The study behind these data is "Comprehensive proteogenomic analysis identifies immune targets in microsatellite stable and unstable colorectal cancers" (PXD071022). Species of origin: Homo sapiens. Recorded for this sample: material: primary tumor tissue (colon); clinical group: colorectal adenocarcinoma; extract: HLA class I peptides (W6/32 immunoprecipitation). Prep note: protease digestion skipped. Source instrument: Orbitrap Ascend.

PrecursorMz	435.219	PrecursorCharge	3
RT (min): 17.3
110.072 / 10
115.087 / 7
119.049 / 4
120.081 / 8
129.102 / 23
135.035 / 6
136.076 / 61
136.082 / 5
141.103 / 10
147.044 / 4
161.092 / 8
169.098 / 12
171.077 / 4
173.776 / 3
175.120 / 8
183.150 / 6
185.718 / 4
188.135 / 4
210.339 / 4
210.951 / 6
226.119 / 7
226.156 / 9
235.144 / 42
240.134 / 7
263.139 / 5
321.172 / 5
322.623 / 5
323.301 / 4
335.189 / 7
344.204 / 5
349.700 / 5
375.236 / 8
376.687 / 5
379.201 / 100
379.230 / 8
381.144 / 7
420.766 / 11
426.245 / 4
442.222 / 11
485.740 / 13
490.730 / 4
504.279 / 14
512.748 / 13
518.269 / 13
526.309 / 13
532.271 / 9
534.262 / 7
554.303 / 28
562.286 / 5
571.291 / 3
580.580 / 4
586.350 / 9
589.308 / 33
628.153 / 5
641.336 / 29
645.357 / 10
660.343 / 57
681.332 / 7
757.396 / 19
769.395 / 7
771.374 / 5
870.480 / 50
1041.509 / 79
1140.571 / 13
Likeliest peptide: YVASNQHEVTR
Match confidence: 0.99
Elemental formula: C55H86N18O19
Calculated monoisotopic mass: 1302.6317 Da
Share of listed intensity explained: 37%
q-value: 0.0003
Protein match: RE1-silencing transcription factor (REST, Q13127)
Neutral mass: 1302.635 Da
Order taken from the database: V9-T10
Fragment ions: 175.120 (y1+), 375.236 (y3+), 504.279 (y4+), 641.336 (y5+), 321.172 (y5++), 769.395 (y6+), 442.222 (y7++), 485.740 (y8++), 1041.509 (y9+), 1140.571 (y10+), 263.139 (b2+), 376.687 (y6-NH3++), 512.748 (y9-NH3++), 562.286 (y10-NH3++), 235.144 (a2+), 110.072 (Imm-H), 136.076 (Imm-Y)